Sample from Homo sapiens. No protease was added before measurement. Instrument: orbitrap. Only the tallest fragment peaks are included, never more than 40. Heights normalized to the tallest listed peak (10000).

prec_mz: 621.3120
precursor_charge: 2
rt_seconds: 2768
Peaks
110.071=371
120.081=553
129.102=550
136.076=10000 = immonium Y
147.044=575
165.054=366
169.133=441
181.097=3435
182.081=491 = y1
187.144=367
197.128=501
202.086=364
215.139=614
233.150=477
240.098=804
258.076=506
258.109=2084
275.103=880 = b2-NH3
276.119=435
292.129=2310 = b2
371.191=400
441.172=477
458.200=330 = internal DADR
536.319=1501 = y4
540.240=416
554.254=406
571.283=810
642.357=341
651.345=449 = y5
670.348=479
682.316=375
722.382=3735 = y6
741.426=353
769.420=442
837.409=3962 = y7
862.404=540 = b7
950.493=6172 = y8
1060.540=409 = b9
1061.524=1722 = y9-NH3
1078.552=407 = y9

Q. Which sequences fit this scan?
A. YQIDADRVVY (confidence 0.99)

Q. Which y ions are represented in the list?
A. y1, y4, y5, y6, y7, y8 and y9.

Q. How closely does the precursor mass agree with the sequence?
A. That is an error of +0.5 ppm, since the calculated m/z is 621.3117.

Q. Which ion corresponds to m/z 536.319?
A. m/z 536.319 corresponds to y4, i.e. the last 4 residues (RVVY), charge 1+.